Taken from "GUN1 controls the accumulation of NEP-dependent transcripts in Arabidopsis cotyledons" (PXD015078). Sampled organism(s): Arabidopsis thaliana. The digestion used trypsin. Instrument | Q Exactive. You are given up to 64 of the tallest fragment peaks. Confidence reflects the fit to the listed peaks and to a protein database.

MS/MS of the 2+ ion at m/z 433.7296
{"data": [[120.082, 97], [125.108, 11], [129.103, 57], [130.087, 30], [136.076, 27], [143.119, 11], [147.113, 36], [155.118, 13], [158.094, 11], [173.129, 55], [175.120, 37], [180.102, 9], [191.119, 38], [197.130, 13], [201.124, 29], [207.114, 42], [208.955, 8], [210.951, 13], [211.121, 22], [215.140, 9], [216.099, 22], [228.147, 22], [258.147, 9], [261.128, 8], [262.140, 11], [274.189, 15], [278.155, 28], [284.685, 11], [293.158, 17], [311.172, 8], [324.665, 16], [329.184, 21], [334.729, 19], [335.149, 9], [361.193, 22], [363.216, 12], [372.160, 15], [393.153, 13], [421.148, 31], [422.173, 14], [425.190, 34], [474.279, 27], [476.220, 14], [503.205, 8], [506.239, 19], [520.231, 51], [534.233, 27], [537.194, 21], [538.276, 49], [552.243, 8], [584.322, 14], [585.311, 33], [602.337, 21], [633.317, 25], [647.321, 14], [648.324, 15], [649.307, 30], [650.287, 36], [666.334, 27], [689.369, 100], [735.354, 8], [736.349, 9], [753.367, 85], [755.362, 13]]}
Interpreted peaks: 147.113 -> y1, 278.155 -> y2, 425.190 -> y3, 538.276 -> y4, 666.334 -> y5, 753.367 -> y6, 201.124 -> b2, 329.184 -> b3, 129.103 -> y1-H2O, 130.087 -> y1-NH3, 261.128 -> y2-NH3, 361.193 -> y3-CH4SO, 474.279 -> y4-CH4SO, 602.337 -> y5-CH4SO, 649.307 -> y5-NH3, 689.369 -> y6-CH4SO, 735.354 -> y6-H2O, 311.172 -> b3-H2O, 173.129 -> a2, 476.220 -> int SQLM[+15.9949], 520.231 -> int QLM[+15.9949]M
Likeliest peptide: LSQLM[+15.9949]MK
Estimated probability: 95%
Mods: oxidation on M5
Matched intensity: 47%
Cleavages seen: 6 of 6
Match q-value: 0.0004
Measured neutral mass: 865.445 Da